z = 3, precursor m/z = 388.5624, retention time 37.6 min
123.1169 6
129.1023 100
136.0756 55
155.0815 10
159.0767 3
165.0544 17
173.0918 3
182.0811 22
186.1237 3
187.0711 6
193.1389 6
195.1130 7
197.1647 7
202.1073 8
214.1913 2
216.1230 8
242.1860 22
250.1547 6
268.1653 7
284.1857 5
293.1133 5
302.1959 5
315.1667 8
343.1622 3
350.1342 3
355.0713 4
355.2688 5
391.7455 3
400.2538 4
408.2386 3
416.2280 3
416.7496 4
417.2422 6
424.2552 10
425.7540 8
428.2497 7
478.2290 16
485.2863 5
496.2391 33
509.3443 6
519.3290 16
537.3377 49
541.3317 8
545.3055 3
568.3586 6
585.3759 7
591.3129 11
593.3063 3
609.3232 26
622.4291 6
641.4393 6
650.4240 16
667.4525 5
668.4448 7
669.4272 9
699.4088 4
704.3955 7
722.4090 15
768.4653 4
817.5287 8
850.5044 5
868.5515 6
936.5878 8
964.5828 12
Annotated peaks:
y1+ +Y	182.0811
y4+ +KGE	496.2391
y5+ +L	609.3232
y6+ +I	722.4090
y7+ +K	850.5044
y7++	425.7540
y2-H2O+	293.1133
y3-H2O+	350.1342
y4-H2O+	478.2290
y5-H2O+	591.3129
y6-H2O+	704.3955
y7-H2O++	416.7496
y7-NH3++	417.2422
b4-H2O+	424.2552
b5-H2O+	537.3377
b6-H2O+	650.4240
b9-H2O+	964.5828
a2+	173.0918
internal GE-CO	159.0767
internal KG	186.1237
internal GE	187.0711
internal IK-CO	214.1913
internal IK	242.1860
internal KGE	315.1667
internal IKI	355.2688
internal LKGE	428.2497
imm Y	136.0756
Possible sequences:
1. EAIKILKGEY [0.99]
Mods: none; Formula: C54H90N12O16; Monoisotopic mass: 1162.6598 Da; Explained intensity: 53%; Protein: ATP-dependent RNA helicase DDX1 (DDX1, Q92499); Residues: 487-496; Organism: Homo sapiens; Residues whose order the peaks leave open: E1-I3, K7-E9

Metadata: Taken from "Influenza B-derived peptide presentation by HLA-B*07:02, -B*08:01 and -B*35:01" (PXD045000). The analysed material came from Homo sapiens. Sample conditions: strain: C1R.B*35:01; material: B-lymphoblastoid cells; genotype: transfected with HLA-B*35:01; treatment: uninfected; extract: HLA class I peptides immunopurified with W6/32 antibody; fraction: pool 8. These peptides were analyzed without prior protease digestion. Mass spectrometer: Q Exactive.